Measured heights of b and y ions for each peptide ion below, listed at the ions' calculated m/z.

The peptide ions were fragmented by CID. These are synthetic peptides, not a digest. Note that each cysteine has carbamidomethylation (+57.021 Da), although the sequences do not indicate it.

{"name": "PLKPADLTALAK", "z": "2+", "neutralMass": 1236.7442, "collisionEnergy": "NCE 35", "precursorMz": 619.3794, "peak_mz": [1140.699,1091.646,1027.615,1020.609,907.525,899.520,836.488,802.467,735.440,731.430,622.356,570.853,546.327,514.311,507.329,503.319,454.266,450.263,436.292,402.271,401.737,368.224,366.219,339.239,331.234,218.150,211.144], "I": [17,75,65,51,15,999,10,61,18,15,3,39,46,470,20,27,27,22,19,15,23,13,4,124,13,14,69], "assignment": ["y_11","b_11","y_10","b_10","b_9","y_9","b_8","y_8","b_7","y_7","b_6","y_11(2+)","b_11(2+)","y_10(2+)","b_5","y_5","b_9(2+)","y_9(2+)","b_4","y_4","y_8(2+)","b_7(2+)","y_7(2+)","b_3","y_3","y_2","b_2"]}

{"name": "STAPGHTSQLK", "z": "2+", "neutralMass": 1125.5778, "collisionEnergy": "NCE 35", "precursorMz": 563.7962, "peak_mz": [1039.553,980.480,938.505,867.468,867.396,770.416,739.337,713.394,652.305,576.335,551.257,520.280,490.743,475.287,469.756,434.238,434.201,414.198,388.255,385.711,370.172,357.201,357.177,276.132,260.197,260.124,189.087], "I": [1,68,44,331,331,55,15,43,17,54,55,41,20,45,354,999,999,8,13,23,4,71,71,4,22,22,13], "assignment": ["y_10","b_10","y_9","y_8","b_9","y_7","b_8","y_6","b_7","y_5","b_6","y_10(2+)","b_10(2+)","y_4","y_9(2+)","y_8(2+)","b_9(2+)","b_5","y_3","y_7(2+)","b_8(2+)","y_6(2+)","b_4","b_6(2+)","y_2","b_3","b_2"]}

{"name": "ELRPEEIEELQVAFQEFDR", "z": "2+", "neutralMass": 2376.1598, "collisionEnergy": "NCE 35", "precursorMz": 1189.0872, "peak_mz": [1978.939,1940.960,1881.886,1811.917,1752.844,1683.859,1623.801,1536.790,1510.717,1465.753,1381.675,1366.685,1252.632,1238.626,1139.548,1125.542,1011.489,996.500,989.973,970.984,941.447,912.421,876.926,867.457,842.433,841.384,812.404,754.373,694.315,691.341,683.846,625.330,619.817,570.278,566.257,563.275,496.288,437.214,399.235], "I": [848,230,23,99,669,228,673,273,316,347,916,282,900,171,339,999,358,709,52,16,16,464,11,156,78,297,18,299,142,9,19,379,48,10,94,23,96,185,176], "assignment": ["y_16","b_16","y_15","b_15","y_14","b_14","y_13","b_13","y_12","b_12","y_11","b_11","y_10","b_10","y_9","b_9","y_8","b_8","y_16(2+)","b_16(2+)","y_15(2+)","y_7","y_14(2+)","b_7","b_14(2+)","y_6","y_13(2+)","b_6","y_5","y_11(2+)","b_11(2+)","b_5","b_10(2+)","y_9(2+)","y_4","b_9(2+)","b_4","y_3","b_3"]}

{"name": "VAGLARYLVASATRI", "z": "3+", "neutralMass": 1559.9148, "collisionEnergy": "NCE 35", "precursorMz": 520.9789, "peak_mz": [1101.641,1014.609,993.573,943.572,844.504,830.509,731.430,731.420,717.425,715.417,695.912,667.401,637.367,618.357,610.859,586.843,575.341,568.357,551.324,547.320,507.808,497.290,472.290,460.288,422.756,415.758,412.255,389.251,366.214,359.216,341.218,309.682,288.203,274.164,228.134,195.129,171.113], "I": [1,20,1,81,169,32,118,118,167,999,335,28,114,475,170,173,24,17,133,468,495,23,482,234,295,36,15,238,19,44,35,82,48,25,22,1,43], "assignment": ["b_11","b_10","y_9","b_9","b_8","y_8","y_14(2+)","b_7","y_7","b_14(2+)","y_13(2+)","y_12(2+)","b_13(2+)","y_6","y_11(2+)","b_12(2+)","y_10(2+)","b_6","b_11(2+)","y_5","b_10(2+)","y_9(2+)","b_9(2+)","y_4","b_8(2+)","y_8(2+)","b_5","y_3","b_7(2+)","y_7(2+)","b_4","y_6(2+)","y_2","y_5(2+)","b_3","y_3(2+)","b_2"]}

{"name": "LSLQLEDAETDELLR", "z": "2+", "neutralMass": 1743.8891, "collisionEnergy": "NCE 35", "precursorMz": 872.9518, "peak_mz": [1631.812,1570.785,1544.780,1457.701,1431.696,1344.617,1303.638,1215.574,1190.554,1100.547,1061.511,999.499,946.484,875.447,816.410,799.420,772.894,746.404,716.352,684.393,652.322,645.357,555.350,531.259,530.330,442.266,438.227,401.287,314.207,288.203], "I": [11,95,3,83,81,78,636,87,999,86,917,184,417,22,150,336,799,694,331,217,63,368,160,107,325,187,45,137,38,124], "assignment": ["y_14","b_14","y_13","b_13","y_12","b_12","y_11","b_11","y_10","b_10","y_9","b_9","y_8","y_7","y_14(2+)","b_7","y_13(2+)","y_6","y_12(2+)","b_6","y_11(2+)","y_5","b_5","y_9(2+)","y_4","b_4","y_7(2+)","y_3","b_3","y_2"]}

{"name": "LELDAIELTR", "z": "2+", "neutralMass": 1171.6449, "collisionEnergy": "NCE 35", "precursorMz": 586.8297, "peak_mz": [1059.568,998.540,930.525,897.493,817.441,784.409,702.414,655.366,631.377,542.282,530.288,518.293,471.245,465.766,409.224,389.251,356.218,316.192,276.167,243.134,175.119], "I": [36,40,999,87,428,86,224,200,350,178,20,468,109,105,3,131,91,2,95,375,14], "assignment": ["y_9","b_9","y_8","b_8","y_7","b_7","y_6","b_6","y_5","b_5","y_9(2+)","y_4","b_4","y_8(2+)","y_7(2+)","y_3","b_3","y_5(2+)","y_2","b_2","y_1"]}